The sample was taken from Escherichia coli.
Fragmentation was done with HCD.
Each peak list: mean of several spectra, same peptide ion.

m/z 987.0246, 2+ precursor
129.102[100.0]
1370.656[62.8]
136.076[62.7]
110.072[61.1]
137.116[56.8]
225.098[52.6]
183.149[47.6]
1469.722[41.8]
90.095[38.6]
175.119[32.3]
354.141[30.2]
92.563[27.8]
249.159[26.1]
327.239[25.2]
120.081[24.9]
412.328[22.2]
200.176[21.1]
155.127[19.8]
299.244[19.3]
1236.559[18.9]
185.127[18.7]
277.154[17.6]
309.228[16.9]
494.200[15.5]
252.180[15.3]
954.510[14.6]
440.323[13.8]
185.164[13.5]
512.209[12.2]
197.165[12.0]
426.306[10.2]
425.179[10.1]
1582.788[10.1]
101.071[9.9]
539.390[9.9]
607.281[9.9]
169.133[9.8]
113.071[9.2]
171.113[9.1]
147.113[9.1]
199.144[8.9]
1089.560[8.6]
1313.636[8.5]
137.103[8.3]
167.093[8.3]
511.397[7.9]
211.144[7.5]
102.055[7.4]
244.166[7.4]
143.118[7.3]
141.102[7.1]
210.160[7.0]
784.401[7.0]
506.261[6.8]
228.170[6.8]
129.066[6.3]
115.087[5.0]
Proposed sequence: KVVIVGCGAQGLNQGLNM[Oxidation]R
Match confidence: probable
PTMs: oxidation on M18
Chemical formula: C82H145N27O25S2
Calculated monoisotopic mass: 1972.0346 Da
Explained intensity: 29%
Protein: Ketol-acid reductoisomerase (NADP(+)) (ilvC, P05793)
Organism: Escherichia coli
Order taken from the database: K1-V2, G6-M18
What each peak is:
mz,ion
175.12,y1
228.17,b2
327.24,b3
440.32,b4
539.39,b5
784.40,y7-CH4SO
954.51,y9-CH4SO
1313.64,y13-CH4SO
1370.66,y14-CH4SO
1469.72,y15-CH4SO
210.16,b2-H2O
211.14,b2-NH3
309.23,b3-H2O
200.18,a2
299.24,a3
412.33,a4
511.40,a5
101.07,Q immonium